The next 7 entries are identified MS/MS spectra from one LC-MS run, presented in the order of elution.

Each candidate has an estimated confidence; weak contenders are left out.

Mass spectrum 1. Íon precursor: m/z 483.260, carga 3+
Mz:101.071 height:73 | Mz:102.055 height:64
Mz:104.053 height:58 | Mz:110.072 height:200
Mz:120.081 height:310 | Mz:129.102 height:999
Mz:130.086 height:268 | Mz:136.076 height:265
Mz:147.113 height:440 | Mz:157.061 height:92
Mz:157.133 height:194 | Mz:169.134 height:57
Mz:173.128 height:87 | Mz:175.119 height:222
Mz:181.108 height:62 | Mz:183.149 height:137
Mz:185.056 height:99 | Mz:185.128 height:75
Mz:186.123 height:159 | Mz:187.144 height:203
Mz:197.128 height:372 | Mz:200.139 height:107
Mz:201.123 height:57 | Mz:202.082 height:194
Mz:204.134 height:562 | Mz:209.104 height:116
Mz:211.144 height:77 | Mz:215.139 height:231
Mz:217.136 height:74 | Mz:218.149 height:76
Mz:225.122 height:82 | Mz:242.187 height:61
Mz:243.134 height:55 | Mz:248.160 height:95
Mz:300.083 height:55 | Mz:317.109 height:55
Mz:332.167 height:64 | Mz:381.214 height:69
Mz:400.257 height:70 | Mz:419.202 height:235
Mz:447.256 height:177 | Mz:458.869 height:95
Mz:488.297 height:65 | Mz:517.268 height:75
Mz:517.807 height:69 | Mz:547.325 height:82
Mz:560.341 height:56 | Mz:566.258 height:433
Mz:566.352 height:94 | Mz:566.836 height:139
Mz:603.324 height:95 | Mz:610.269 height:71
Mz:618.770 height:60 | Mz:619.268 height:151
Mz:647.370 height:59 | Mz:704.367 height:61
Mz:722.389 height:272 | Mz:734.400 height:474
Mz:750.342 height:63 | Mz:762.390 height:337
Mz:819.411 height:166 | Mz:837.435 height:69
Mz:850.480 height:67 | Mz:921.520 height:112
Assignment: SNDPLAKPMIYAK
How sure: 99%
Formula: C65H106N16O19S; Share of listed intensity explained: 32%; Bonds covered: 9 of 12
Peaks accounted for:
104.053  imm. M
129.102  y1-H2O+
130.086  y1-NH3+
136.076  imm. Y
147.113  y1+
185.056  b2-NH3+
200.139  y2-H2O+
201.123  y2-NH3+
202.082  b2+
218.149  y2+
300.083  b3-NH3+
317.109  b3+
381.214  y3+
517.807  y9++
722.389  y6+
850.480  y7+
921.520  y8+

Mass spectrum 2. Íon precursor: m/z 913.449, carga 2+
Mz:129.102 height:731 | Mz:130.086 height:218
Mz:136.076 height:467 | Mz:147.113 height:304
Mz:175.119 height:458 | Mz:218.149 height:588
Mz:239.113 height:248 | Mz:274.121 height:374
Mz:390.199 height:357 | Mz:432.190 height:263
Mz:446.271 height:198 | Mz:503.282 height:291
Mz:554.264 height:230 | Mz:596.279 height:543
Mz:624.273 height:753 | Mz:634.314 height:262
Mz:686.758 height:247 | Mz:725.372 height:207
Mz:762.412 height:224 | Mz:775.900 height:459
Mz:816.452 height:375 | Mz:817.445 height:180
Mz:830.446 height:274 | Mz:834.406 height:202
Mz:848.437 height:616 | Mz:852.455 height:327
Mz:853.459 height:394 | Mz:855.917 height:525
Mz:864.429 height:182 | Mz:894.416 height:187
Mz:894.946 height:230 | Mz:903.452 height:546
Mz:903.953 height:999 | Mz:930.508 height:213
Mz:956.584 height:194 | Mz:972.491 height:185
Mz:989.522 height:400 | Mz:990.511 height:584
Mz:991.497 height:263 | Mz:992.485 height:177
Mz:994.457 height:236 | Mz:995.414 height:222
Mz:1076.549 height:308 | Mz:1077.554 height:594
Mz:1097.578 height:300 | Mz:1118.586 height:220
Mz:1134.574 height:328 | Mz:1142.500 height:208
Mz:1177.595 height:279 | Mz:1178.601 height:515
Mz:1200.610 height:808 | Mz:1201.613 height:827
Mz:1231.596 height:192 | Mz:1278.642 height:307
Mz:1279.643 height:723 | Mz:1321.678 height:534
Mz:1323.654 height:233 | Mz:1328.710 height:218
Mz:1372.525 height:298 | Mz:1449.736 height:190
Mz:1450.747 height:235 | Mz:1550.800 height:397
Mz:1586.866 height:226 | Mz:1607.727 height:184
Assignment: ISGDNHPIC[Carbamidomethyl]PVMLGDAK as its M+2 isotope
How sure: 99%
Formula: C77H126N22O25S2; Share of listed intensity explained: 34%; Bonds covered: 8 of 16
Peaks accounted for:
129.102  y1-H2O+
130.086  y1-NH3+
147.113  y1+
218.149  y2+
390.199  y4+
503.282  y5+
596.279  a6+
624.273  b6+
634.314  y6+
830.446  y8+
834.406  b8+
903.452  precursor-H2O++
903.953  precursor-H2O++ isotope
994.457  b9+
1200.610  y11+
1201.613  y11+ isotope

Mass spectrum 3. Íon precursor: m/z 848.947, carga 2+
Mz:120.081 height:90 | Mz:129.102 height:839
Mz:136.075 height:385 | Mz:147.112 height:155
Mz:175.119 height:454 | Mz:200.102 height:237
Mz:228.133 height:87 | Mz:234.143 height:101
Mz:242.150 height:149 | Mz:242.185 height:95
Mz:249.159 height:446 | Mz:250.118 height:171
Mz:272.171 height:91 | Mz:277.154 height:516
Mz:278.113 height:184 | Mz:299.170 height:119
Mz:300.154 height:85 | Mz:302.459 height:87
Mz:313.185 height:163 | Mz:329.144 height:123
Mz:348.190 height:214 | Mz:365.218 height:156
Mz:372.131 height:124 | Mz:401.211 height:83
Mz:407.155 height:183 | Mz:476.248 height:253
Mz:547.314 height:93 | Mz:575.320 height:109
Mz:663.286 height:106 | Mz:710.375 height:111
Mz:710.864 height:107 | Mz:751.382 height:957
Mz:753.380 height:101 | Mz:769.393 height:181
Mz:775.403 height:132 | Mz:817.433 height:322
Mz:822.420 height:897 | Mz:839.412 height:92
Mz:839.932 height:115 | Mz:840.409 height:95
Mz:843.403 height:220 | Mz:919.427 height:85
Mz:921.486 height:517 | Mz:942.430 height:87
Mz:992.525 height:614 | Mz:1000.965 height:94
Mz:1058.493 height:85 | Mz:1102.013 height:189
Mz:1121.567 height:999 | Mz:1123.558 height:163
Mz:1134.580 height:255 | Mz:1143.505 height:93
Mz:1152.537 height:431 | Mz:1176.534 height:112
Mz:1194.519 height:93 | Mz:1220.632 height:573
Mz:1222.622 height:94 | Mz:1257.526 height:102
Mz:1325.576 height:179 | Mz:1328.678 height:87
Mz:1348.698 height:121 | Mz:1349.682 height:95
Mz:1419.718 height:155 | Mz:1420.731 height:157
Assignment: YLAQVEAVAPNHLDR as its M+1 isotope
How sure: 99%
Formula: C75H118N22O23; Share of listed intensity explained: 59%; Bonds covered: 9 of 14
Peaks accounted for:
136.075  imm. Y
175.119  y1+
200.102  internal AQ
228.133  internal QV
242.150  internal AVA
249.159  a2+
277.154  b2+
299.170  internal AQV
300.154  internal VEA
313.185  internal LAQ
348.190  b3+
476.248  b4+
575.320  b5+
710.375  y13++
751.382  y6+
775.403  b7+
822.420  y7+
839.932  precursor-NH3++
921.486  y8+
992.525  y9+
1121.567  y10+
1220.632  y11+
1348.698  y12+
1419.718  y13+
1420.731  y13+ isotope

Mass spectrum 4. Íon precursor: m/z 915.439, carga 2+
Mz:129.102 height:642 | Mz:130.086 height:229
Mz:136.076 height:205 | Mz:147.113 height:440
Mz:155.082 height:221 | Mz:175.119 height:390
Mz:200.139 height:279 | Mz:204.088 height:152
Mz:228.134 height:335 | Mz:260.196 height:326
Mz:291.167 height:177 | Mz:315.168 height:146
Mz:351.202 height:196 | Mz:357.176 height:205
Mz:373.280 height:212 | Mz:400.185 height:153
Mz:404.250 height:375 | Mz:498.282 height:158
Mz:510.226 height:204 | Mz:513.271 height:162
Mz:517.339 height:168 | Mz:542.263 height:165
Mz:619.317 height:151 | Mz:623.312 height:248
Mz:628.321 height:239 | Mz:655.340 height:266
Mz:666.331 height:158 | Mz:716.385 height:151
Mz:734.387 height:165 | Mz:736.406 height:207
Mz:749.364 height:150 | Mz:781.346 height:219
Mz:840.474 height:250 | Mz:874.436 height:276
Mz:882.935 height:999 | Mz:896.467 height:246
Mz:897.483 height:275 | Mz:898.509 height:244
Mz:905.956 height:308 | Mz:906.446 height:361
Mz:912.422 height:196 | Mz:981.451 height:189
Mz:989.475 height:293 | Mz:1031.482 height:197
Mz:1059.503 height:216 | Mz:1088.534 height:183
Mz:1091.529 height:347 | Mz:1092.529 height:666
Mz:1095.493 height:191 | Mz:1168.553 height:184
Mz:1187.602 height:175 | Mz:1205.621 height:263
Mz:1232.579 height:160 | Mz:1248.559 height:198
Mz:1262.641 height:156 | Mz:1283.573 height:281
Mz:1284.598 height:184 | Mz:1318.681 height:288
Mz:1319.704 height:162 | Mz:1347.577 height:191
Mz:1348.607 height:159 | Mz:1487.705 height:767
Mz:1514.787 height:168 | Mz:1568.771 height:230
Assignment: GPITIDHNWEVSTM[Oxidation]GR as its M+1 isotope
How sure: 85%
Formula: C78H121N23O26S; Share of listed intensity explained: 22%; Bonds covered: 8 of 15
Peaks accounted for:
155.082  b2+
175.119  y1+
351.202  b4-H2O+
666.331  y6+
716.385  b7-H2O+
734.387  b7+
749.364  y13-CH4SO++
781.346  y13++
882.935  precursor-CH4SO++
981.451  y8+
1095.493  y9+
1168.553  y10-CH4SO+
1262.641  b11+
1347.577  y11+

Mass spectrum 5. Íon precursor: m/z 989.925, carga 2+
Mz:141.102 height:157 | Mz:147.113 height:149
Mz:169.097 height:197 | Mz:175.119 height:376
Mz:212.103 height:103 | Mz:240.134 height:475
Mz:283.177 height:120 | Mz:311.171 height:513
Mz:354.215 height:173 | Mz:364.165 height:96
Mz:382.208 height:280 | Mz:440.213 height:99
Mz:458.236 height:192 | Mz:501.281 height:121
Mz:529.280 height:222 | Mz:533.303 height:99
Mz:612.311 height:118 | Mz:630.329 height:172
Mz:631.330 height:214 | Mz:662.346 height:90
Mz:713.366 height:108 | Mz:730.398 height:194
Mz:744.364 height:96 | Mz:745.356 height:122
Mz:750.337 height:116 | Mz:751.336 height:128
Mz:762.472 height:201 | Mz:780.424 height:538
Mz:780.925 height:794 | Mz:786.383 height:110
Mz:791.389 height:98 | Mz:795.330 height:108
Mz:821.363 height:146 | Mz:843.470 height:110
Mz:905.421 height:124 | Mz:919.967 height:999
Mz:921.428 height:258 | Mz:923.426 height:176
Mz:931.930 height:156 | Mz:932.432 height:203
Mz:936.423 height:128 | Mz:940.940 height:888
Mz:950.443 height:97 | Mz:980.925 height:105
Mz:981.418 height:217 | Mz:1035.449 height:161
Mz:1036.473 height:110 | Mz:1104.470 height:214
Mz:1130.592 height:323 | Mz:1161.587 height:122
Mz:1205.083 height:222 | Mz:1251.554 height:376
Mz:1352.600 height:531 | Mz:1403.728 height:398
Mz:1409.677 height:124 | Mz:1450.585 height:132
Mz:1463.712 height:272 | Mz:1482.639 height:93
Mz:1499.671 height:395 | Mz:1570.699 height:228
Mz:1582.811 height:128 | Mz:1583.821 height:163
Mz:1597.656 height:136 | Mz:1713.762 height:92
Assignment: APAAAFTFS[Phospho]DEEEETKR
How sure: 99%
Formula: C82H124N21O34P; Share of listed intensity explained: 50%; Bonds covered: 11 of 16
Peaks accounted for:
141.102  a2+
169.097  b2+
175.119  y1+
240.134  b3+
283.177  a4+
311.171  b4+
354.215  a5+
382.208  b5+
458.236  internal PAAAF
501.281  a6+
529.280  b6+
533.303  y4+
612.311  b7-H2O+
630.329  b7+
662.346  y5+
750.337  y12-H3PO4++
791.389  y6+
821.363  y14-H3PO4++
905.421  y16-H3PO4++
940.940  precursor-H3PO4++
980.925  precursor-H2O++
981.418  precursor-NH3++
1035.449  y8+
1104.470  y9-H3PO4+
1251.554  y10-H3PO4+
1352.600  y11-H3PO4+
1450.585  y11+
1499.671  y12-H3PO4+
1570.699  y13-H3PO4+
1597.656  y12+

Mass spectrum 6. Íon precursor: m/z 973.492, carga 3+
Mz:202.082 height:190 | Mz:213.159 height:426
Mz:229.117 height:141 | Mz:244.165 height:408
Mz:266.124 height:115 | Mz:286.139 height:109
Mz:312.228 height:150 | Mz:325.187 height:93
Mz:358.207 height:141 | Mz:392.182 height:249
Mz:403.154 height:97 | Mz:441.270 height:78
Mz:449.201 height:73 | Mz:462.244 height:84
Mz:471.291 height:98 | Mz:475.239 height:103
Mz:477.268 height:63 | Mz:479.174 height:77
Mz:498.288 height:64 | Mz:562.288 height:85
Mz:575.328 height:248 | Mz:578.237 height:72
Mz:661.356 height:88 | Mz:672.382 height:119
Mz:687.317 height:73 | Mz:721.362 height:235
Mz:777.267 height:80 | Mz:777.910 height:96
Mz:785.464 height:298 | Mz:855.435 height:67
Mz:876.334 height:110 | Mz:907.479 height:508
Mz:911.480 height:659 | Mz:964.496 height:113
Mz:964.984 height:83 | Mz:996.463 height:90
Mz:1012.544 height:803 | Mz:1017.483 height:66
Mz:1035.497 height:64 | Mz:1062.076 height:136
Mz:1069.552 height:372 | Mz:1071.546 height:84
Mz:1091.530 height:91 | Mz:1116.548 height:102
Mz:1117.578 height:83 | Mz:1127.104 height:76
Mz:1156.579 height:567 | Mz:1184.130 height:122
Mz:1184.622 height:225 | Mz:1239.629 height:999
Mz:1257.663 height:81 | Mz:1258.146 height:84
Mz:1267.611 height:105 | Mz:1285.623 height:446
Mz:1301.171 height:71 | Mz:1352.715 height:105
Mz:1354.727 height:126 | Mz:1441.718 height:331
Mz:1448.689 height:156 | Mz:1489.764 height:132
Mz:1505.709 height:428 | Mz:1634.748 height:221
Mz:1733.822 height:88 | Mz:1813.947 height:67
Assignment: NSNSFDEVPIPVQHIPASQQQVQEPK as its M+2 isotope
How sure: 90%
Formula: C127H198N36O43; Share of listed intensity explained: 41%; Bonds covered: 12 of 25
Peaks accounted for:
202.082  b2+
244.165  y2+
325.187  internal PVQ
403.154  b4+
462.244  internal PVQH
479.174  internal SFDE
575.328  internal PVQHI
672.382  internal PIPVQH
777.267  b7-NH3+
876.334  b8-NH3+
907.479  y16++
1012.544  y18++
1062.076  y19++
1071.546  y9+
1117.578  y20-H2O++
1184.130  y21++
1184.622  y21++ isotope
1239.629  y11+
1257.663  y22++
1301.171  y23++
1352.715  y12+
1489.764  y13+
1813.947  y16+

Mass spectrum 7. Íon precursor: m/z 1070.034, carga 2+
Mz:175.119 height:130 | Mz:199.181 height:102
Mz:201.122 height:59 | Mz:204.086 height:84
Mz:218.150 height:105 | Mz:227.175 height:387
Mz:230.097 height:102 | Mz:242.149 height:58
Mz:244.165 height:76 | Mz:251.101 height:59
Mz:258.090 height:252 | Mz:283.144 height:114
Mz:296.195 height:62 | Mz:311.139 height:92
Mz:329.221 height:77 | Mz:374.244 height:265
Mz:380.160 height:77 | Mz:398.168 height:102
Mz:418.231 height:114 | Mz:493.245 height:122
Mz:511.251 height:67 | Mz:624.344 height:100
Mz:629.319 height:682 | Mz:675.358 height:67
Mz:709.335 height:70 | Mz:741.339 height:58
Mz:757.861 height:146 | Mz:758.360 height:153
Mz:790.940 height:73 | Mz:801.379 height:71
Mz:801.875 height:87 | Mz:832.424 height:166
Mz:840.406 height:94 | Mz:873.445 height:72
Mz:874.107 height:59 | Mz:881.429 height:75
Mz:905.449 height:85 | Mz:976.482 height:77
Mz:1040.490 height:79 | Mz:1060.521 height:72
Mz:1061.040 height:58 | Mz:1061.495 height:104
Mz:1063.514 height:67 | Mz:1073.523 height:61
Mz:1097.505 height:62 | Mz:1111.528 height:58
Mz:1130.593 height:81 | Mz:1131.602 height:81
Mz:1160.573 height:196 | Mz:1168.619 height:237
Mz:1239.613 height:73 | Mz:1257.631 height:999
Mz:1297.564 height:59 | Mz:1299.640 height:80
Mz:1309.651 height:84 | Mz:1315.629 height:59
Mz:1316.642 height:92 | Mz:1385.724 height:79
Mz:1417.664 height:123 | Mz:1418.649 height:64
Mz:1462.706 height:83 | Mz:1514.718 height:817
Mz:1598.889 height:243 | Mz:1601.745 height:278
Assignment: LLFYSPC[Carbamidomethyl]PPSATESAVAEAK as its M+1 isotope
How sure: 99%
Formula: C96H148N22O31S; Share of listed intensity explained: 70%; Bonds covered: 13 of 19
Peaks accounted for:
199.181  a2+
201.122  y2-NH3+
218.150  y2+
227.175  b2+
230.097  internal PC[Carbamidomethyl]-CO
242.149  internal AVA
251.101  internal YS
258.090  internal PC[Carbamidomethyl]
283.144  internal FY-CO
311.139  internal FY
374.244  b3+
380.160  internal FYS-H2O
398.168  internal FYS
418.231  y4+
511.251  internal LFYS
624.344  b5+
629.319  y13++
675.358  y7+
709.335  y14++
757.861  y15++
758.360  y15++ isotope
801.379  y16++
801.875  y16++ isotope
881.429  b7+
905.449  y9+
976.482  y10+
1060.521  precursor-H2O++
1063.514  y11+
1160.573  y12+
1239.613  y13-H2O+
1257.631  y13+
1316.642  b12-H2O+
1417.664  y14+
1514.718  y15+
1601.745  y16+

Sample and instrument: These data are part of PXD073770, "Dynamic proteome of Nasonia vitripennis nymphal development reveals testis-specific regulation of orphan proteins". Material from Nasonia vitripennis was analysed. Cleaved with trypsin. The mass spectrometer was Q Exactive HF.